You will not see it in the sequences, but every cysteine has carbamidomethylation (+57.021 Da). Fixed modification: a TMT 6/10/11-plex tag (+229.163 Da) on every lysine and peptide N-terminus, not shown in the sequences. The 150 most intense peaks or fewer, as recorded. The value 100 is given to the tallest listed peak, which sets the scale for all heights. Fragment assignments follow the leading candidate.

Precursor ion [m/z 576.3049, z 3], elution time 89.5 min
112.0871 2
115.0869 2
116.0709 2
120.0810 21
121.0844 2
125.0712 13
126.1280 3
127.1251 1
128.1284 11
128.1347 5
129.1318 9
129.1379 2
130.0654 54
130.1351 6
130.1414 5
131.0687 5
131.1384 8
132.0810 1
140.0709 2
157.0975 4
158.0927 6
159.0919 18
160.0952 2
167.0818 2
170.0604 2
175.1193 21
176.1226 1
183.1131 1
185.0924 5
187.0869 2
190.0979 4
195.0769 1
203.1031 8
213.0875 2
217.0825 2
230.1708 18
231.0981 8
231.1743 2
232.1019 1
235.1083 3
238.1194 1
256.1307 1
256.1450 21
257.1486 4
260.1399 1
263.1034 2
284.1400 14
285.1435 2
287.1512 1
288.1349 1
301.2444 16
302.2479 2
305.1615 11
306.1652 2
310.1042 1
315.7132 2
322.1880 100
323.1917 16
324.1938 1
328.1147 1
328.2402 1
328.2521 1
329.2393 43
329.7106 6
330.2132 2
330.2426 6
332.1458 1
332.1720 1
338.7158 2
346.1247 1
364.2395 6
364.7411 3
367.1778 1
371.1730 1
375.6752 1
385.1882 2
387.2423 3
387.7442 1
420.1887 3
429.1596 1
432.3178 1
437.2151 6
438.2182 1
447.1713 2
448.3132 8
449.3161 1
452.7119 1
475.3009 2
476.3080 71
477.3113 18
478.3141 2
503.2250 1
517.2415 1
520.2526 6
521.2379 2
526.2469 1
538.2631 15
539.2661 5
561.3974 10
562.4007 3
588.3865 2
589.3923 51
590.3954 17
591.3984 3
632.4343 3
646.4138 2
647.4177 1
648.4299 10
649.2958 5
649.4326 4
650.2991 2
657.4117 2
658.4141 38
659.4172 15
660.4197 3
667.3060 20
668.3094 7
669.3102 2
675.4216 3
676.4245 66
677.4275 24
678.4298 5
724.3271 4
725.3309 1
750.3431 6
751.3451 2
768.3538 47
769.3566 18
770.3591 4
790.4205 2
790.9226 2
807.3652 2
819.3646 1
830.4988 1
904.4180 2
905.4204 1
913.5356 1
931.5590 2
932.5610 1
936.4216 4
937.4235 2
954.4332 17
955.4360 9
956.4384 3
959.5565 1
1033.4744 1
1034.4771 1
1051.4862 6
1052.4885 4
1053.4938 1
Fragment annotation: 112.0871: immonium R-NH3, 120.0810: immonium F, 121.0844: immonium F isotope, 126.1280: reporter, 127.1251: reporter, 128.1284: reporter, 128.1347: reporter, 129.1318: reporter, 129.1379: reporter, 130.1351: reporter, 130.1414: reporter, 131.1384: reporter, 157.0975: internal-SP-CO, 158.0927: y(1)-NH3, 159.0919: immonium W, 160.0952: immonium W isotope, 167.0818: internal-SP-H2O, 175.1193: y(1), 176.1226: y(1) isotope, 185.0924: internal-SP, 203.1031: internal-TE-CO, 213.0875: internal-TE-H2O, 217.0825: internal-TD, 230.1708: whole tag, 231.0981: internal-TE, 231.1743: whole tag isotope, 232.1019: internal-TE isotope, 235.1083: internal-DF-CO, 256.1450: internal-PW-CO, 257.1486: internal-PW-CO isotope, 260.1399: internal-WT-CO, 263.1034: internal-DF, 284.1400: internal-PW, 285.1435: internal-PW isotope, 288.1349: internal-WT, 301.2444: a(1), 302.2479: a(1) isotope, 305.1615: y(2)-NH3, 306.1652: y(2)-NH3 isotope, 322.1880: y(2), 323.1917: y(2) isotope, 324.1938: y(2) 2nd isotope, 328.1147: internal-ETD-H2O, 329.2393: b(1), 330.2426: b(1) isotope, 332.1458: internal-TET, 346.1247: internal-ETD, 367.1778: internal-PWT-H2O, 371.1730: internal-SPW, 375.6752: y(6)-H2O 2+, 385.1882: internal-PWT, 420.1887: y(3)-NH3, 437.2151: y(3), 438.2182: y(3) isotope, 447.1713: internal-TETD, 448.3132: a(2), 449.3161: a(2) isotope, 476.3080: b(2), 477.3113: b(2) isotope, 478.3141: b(2) 2nd isotope, 517.2415: y(8)-H2O 2+, 520.2526: y(4)-H2O, 521.2379: y(4)-NH3, 526.2469: y(8) 2+, 538.2631: y(4), 539.2661: y(4) isotope, 561.3974: a(3), 562.4007: a(3) isotope, 589.3923: b(3), 590.3954: b(3) isotope, 591.3984: b(3) 2nd isotope, 648.4299: a(4), 649.2958: y(5)-H2O, 649.4326: a(4) isotope, 650.2991: y(5)-H2O isotope, 658.4141: b(4)-H2O, 659.4172: b(4)-H2O isotope, 660.4197: b(4)-H2O 2nd isotope, 667.3060: y(5), 668.3094: y(5) isotope, 669.3102: y(5) 2nd isotope, 676.4245: b(4), 677.4275: b(4) isotope, 678.4298: b(4) 2nd isotope, 750.3431: y(6)-H2O, 751.3451: y(6)-H2O isotope, 768.3538: y(6), 769.3566: y(6) isotope, 770.3591: y(6) 2nd isotope, 931.5590: a(6), 932.5610: a(6) isotope, 936.4216: y(7)-H2O, 937.4235: y(7)-H2O isotope, 954.4332: y(7), 955.4360: y(7) isotope, 956.4384: y(7) 2nd isotope, 959.5565: b(6), 1033.4744: y(8)-H2O, 1034.4771: y(8)-H2O isotope, 1051.4862: y(8), 1052.4885: y(8) isotope, 1053.4938: y(8) 2nd isotope
Putative peptide: VFLSPWTETDFR (confidence 99%)
Modifications: only the fixed ones
Error: -0.0 ppm
Share of listed intensity explained: 86%
Bond coverage: 11 of 11
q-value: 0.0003
Order not shown by the fragments: none

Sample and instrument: This sample is of Synechococcus elongatus PCC 7942 = FACHB-805 origin. Sample conditions: strain: PCC 7942; time: dawn; extract: insoluble pellet fraction. Proteins were digested with trypsin. Spectra from Orbitrap Fusion Lumos, fragmentation method HCD.